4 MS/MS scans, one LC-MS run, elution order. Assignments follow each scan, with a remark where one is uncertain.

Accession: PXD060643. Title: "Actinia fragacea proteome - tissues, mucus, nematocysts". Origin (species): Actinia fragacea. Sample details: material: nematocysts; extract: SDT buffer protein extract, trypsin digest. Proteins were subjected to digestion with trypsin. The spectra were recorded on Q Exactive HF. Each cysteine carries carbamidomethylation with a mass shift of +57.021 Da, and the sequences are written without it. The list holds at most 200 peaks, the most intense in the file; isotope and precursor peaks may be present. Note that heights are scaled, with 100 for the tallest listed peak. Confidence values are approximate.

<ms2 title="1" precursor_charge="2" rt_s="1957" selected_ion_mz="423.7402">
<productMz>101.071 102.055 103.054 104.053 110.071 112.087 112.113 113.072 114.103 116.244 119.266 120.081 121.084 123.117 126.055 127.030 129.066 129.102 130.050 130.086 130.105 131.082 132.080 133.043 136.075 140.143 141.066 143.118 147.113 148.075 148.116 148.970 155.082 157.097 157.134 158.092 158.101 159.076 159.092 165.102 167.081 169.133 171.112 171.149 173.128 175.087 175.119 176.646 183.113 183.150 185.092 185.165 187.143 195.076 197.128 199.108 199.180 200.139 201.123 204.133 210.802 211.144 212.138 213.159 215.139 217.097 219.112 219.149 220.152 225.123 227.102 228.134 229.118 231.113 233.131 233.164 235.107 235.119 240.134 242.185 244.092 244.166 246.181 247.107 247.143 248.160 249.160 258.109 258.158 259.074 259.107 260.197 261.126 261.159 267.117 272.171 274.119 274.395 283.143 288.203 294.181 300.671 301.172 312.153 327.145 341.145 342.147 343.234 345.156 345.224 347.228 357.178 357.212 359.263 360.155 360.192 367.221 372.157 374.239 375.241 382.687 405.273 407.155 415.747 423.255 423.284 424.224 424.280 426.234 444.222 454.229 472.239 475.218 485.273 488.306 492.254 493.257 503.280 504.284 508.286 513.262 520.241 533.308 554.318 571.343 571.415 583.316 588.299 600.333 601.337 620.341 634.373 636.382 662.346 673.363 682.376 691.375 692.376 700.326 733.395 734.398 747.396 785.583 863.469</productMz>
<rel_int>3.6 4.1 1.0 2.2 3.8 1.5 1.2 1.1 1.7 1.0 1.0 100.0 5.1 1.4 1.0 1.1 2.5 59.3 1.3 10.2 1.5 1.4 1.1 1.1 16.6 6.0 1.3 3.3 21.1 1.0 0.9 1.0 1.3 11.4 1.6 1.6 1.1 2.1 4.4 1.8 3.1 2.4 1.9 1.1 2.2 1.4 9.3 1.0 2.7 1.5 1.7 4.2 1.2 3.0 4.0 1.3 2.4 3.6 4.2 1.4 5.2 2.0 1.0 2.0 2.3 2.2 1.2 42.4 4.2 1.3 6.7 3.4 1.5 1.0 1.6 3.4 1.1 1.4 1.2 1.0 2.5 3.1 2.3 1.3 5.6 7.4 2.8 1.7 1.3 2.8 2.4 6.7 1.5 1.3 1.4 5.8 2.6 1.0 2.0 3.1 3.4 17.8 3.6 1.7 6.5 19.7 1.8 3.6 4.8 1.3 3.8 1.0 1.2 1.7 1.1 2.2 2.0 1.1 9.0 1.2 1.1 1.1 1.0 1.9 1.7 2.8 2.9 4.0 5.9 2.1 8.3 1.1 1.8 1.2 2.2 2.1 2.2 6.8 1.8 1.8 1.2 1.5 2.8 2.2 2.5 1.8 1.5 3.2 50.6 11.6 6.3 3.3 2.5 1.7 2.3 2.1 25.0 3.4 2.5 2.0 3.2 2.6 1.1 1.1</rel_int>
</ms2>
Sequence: VFPENLK (probable, 95%)
Mods: none
Calculated mass: 845.4647 Da
Precursor error: +1.3 ppm
Explained intensity: 55%
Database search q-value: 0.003
Peak assignments: 102.055 Imm-E; 120.081 Imm-F; 121.084 Imm-F iso1; 129.102 y1-H2O; 130.086 y1-NH3; 130.105 y1-H2O iso1; 147.113 y1; 148.116 y1 iso1; 199.108 int(PE-CO); 200.139 int(NL-CO); 219.149 a2; 220.152 a2 iso1; 227.102 int(PE); 228.134 int(NL); 242.185 y2-H2O; 244.092 int(EN); 247.143 b2; 260.197 y2; 300.671 y5²⁺; 301.172 y5²⁺ iso1; 341.145 int(PEN); 342.147 int(PEN) iso1; 357.178 int(ENL); 357.212 y3-NH3; 374.239 y3; 375.241 y3 iso1; 454.229 int(PENL); 485.273 y4-H2O; 503.280 y4; 504.284 y4 iso1; 600.333 y5; 601.337 y5 iso1; 747.396 y6

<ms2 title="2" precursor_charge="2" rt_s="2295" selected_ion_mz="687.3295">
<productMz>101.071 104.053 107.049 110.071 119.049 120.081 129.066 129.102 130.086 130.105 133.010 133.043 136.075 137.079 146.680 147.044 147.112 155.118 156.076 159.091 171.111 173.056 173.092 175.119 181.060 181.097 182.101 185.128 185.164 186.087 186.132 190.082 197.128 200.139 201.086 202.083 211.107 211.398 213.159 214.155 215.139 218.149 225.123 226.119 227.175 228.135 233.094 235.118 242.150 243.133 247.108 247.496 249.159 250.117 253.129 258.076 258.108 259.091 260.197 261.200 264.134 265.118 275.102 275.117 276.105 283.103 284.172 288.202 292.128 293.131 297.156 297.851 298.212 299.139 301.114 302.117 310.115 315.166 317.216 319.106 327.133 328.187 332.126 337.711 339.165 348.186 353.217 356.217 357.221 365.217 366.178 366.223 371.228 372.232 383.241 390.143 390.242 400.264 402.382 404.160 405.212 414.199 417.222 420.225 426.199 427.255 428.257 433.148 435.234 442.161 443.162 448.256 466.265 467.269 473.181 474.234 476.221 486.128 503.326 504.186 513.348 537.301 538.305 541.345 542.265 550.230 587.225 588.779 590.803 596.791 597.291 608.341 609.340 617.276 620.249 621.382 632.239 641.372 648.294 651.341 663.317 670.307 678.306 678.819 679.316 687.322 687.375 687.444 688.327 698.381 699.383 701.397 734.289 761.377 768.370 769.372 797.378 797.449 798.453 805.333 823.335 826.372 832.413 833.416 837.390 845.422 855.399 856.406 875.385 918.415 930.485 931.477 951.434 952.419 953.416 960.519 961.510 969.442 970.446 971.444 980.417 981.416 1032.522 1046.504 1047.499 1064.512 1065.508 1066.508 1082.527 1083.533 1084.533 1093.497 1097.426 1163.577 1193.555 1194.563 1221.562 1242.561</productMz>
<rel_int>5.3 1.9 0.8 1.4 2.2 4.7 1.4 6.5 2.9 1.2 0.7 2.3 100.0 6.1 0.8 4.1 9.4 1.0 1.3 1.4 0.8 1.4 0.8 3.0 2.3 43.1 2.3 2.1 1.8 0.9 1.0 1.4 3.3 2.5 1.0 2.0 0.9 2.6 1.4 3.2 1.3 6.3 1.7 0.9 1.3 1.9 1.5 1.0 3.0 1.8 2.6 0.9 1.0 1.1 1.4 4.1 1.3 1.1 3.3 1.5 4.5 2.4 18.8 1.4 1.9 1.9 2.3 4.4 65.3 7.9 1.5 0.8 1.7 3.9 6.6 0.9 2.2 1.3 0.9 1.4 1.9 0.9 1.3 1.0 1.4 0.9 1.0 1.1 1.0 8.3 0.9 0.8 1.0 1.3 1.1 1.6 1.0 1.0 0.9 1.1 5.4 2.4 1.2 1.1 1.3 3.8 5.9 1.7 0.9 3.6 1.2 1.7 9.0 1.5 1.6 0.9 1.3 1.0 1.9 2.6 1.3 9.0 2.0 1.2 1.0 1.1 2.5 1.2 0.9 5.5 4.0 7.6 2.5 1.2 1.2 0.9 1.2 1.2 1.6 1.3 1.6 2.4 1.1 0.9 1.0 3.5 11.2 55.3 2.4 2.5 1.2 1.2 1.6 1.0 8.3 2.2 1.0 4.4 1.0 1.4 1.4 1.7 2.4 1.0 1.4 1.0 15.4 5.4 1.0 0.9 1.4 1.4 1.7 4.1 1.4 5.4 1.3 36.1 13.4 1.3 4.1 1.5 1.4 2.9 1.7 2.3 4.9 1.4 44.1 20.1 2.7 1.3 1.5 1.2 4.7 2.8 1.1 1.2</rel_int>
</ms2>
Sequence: no peptide assigned

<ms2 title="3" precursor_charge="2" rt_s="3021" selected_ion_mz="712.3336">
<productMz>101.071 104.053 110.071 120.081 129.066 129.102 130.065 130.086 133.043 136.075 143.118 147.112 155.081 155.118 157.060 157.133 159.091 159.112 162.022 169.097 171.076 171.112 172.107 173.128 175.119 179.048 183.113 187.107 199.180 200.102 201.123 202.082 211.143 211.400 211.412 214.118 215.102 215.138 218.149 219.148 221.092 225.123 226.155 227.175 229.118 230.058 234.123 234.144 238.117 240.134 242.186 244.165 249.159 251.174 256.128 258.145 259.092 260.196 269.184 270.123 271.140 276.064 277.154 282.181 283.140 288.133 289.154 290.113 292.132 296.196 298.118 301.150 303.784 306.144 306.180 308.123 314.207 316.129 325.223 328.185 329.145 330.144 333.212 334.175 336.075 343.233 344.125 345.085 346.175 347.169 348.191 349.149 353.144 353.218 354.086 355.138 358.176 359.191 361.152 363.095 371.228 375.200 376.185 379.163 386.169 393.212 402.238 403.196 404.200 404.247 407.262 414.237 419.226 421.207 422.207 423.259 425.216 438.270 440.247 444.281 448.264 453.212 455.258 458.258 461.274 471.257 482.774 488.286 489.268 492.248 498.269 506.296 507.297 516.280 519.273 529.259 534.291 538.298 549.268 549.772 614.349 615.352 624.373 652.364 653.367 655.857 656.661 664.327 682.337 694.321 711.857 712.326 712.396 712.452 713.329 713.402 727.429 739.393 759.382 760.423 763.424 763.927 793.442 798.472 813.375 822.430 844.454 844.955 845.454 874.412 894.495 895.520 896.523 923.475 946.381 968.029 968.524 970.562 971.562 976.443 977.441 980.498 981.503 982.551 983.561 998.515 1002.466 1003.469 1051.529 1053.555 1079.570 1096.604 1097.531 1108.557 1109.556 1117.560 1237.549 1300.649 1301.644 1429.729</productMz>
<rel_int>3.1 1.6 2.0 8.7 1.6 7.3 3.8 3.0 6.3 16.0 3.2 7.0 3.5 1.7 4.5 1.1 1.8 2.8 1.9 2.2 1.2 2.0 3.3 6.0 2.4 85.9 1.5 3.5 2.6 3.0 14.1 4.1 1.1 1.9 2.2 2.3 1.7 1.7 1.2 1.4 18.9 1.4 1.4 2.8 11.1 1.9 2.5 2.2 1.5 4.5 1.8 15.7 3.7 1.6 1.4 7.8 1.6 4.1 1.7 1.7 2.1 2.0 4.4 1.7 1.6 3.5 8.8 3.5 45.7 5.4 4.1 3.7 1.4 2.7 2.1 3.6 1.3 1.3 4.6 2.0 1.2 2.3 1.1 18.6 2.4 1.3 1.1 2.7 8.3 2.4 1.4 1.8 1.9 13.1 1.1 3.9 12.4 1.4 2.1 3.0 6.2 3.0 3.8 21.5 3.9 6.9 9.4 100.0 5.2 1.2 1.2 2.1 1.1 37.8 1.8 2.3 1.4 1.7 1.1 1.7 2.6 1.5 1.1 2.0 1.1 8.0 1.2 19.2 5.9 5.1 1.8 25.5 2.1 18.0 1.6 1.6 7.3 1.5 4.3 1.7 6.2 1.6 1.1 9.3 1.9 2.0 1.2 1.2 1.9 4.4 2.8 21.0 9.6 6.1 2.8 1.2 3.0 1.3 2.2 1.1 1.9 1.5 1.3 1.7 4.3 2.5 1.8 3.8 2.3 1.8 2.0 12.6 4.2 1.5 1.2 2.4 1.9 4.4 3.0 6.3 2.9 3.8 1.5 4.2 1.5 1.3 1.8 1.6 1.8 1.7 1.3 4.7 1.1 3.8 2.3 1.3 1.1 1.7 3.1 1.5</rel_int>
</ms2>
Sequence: VSNFYMYDAVSK (possible, 55%); or anything else (possible, 45%)
Peak assignments: 104.053 Imm-M; 120.081 Imm-F; 129.102 y1-H2O; 130.086 y1-NH3; 136.075 Imm-Y; 147.112 y1; 159.112 a2; 169.097 b2-H2O; 187.107 b2; 234.144 y2; 283.140 b3-H2O; 301.150 b3; 333.212 y3; 404.247 y4; 519.273 y5; 664.327 y6-H2O; 682.337 y6; 712.326 precursor²⁺; 813.375 y7; 976.443 y8; 977.441 y8 iso1; 1237.549 y10
Another precursor seems to contribute: IDVNSPAIGVVDPK (2+, m/z 712.39): 229.118 b2; 244.165 y2; 328.185 b3; 359.191 y3; 458.258 y4; 529.259 b5; 614.349 y6; 727.429 y7; 798.472 y8; 895.520 y9; 982.551 y10; 1096.604 y11

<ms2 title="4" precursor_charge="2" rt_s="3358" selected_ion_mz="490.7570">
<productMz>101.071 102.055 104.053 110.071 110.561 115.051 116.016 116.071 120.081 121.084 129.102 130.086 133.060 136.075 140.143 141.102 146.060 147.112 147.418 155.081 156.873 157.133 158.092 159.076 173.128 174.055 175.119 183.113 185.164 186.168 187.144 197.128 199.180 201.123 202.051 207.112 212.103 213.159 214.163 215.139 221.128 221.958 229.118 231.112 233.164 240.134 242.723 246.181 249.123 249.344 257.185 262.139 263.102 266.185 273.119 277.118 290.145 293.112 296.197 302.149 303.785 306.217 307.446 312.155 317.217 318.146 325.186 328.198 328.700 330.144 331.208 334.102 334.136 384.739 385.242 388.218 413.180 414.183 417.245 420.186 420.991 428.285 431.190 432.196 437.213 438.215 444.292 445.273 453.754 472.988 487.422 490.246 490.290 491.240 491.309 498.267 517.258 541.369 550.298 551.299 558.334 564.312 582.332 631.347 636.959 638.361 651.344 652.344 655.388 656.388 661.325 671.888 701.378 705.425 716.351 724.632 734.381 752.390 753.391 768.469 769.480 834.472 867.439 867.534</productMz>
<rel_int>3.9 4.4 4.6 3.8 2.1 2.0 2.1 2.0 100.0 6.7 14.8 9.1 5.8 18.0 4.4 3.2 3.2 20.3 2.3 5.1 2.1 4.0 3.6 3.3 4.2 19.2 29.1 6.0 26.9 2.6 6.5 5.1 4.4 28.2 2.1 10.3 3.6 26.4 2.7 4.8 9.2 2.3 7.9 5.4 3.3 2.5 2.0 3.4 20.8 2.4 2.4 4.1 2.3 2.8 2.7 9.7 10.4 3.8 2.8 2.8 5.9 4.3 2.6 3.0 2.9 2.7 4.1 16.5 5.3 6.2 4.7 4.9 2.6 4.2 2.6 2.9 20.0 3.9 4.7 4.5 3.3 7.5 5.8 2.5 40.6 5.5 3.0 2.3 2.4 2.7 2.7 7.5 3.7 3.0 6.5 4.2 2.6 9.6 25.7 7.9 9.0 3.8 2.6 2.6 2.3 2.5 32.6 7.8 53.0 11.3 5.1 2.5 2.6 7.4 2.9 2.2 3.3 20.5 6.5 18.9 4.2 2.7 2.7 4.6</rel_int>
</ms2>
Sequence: no confident match
A peptide near this m/z would explain some peaks: IVLPNIVGR (2+, m/z 490.82): 175.119 y1; 213.159 b2; 331.208 y3; 444.292 y4; 558.334 y5; 655.388 y6; 768.469 y7